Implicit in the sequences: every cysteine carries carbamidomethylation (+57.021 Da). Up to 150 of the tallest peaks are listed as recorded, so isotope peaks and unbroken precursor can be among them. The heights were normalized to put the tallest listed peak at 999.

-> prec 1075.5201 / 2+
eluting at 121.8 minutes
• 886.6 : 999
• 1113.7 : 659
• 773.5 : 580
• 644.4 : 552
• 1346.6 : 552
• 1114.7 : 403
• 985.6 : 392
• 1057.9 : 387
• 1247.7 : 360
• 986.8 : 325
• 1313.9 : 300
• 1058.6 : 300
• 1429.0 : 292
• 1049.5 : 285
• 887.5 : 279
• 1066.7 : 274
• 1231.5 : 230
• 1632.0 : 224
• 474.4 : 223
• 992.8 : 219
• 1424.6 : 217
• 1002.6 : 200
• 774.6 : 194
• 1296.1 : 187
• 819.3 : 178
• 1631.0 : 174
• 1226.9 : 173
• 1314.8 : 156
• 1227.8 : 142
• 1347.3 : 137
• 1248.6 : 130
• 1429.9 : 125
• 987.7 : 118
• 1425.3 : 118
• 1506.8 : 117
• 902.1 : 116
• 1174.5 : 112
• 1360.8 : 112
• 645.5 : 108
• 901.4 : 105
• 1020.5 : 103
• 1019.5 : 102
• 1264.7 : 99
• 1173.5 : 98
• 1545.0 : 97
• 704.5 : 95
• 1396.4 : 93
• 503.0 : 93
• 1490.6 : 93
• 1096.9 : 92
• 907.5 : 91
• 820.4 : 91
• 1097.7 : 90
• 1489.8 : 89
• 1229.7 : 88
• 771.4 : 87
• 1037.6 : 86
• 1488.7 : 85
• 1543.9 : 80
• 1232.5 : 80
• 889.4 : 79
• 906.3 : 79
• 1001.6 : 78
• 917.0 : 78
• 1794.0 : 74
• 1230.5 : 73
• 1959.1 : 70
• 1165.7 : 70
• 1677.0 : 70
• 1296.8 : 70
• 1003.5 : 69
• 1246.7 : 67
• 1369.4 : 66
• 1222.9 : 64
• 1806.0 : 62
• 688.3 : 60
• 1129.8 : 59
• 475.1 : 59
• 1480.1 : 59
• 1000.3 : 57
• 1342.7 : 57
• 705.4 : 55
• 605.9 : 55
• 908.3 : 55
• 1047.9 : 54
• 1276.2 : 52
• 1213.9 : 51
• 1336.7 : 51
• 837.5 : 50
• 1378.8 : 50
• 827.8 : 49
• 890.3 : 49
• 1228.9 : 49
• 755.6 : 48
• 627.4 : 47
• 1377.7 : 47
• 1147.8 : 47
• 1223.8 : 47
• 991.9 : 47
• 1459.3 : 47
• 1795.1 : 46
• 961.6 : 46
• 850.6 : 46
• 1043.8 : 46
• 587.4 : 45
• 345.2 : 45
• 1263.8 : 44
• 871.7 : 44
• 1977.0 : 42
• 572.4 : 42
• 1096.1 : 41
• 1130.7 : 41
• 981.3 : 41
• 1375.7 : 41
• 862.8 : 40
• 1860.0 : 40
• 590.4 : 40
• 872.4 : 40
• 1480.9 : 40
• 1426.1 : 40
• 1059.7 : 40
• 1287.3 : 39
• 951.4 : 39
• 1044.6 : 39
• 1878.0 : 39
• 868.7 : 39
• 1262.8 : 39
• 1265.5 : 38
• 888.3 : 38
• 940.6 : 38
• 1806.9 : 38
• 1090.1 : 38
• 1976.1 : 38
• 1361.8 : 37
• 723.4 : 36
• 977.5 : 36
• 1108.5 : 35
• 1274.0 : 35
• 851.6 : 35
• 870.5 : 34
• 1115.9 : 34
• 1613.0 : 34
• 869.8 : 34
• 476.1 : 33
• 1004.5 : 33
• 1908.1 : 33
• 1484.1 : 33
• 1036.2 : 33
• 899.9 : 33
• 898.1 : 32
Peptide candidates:
#1 QNNYSDDSIQVLEGLEAVR (almost certain)
PTMs: none
Chemical formula: C90H144N26O35
Monoisotopic mass: 2149.0287 Da
Precursor error: -1.4 ppm
Explained intensity: 53%
Bond coverage: 15 of 18
Stretches of unproven order: Q1-N3, A17-V18
Peak assignments: y3 (345.2) | y4 (474.4) | y5 (587.4) | y6 (644.4) | y7 (773.5) | y8 (886.6) | y9 (985.6) | y10 (1113.7) | y11 (1226.9) | y12 (1313.9) | y13 (1429.0) | y14 (1543.9) | y15 (1631.0) | y16 (1794.0) | b7 (837.5) | b9 (1037.6) | b11 (1264.7) | b12 (1377.7) | b13 (1506.8) | b15 (1677.0) | b16 (1806.0) | b18 (1976.1) | y6-NH3 (627.4) | y12-NH3 (1296.8) | y15-H2O (1613.0) | y18-H2O(2+) (1002.6) | b5-NH3 (590.4) | b7-H2O (819.3) | b8-H2O (906.3) | b8-NH3 (907.5) | b9-H2O (1019.5) | b9-NH3 (1020.5) | b11-H2O (1246.7) | b11-NH3 (1247.7) | b13-H2O (1488.7) | b13-NH3 (1489.8) | b17-NH3 (1860.0) | precursor-H2O(2+) (1066.7) | y6 M+1 (645.5) | y7 M+1 (774.6) | y8 M+1 (887.5) | b8-NH3 M+1 (908.3) | y10 M+1 (1114.7) | y11 M+1 (1227.8) | b11-NH3 M+1 (1248.6) | b11 M+1 (1265.5) | y12 M+1 (1314.8) | b12 M+1 (1378.8) | y13 M+1 (1429.9) | b13-NH3 M+1 (1490.6) | y16 M+1 (1795.1) | b16 M+1 (1806.9) | b18 M+1 (1977.0)

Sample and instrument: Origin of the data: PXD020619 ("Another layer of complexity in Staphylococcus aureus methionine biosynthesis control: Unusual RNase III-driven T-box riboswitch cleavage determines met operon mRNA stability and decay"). The biological material was derived from Staphylococcus aureus subsp. aureus str. Newman. Proteolytic enzyme: trypsin. Fragmented using CID. Fragments were measured at unit resolution, so match them within 0.5 m/z.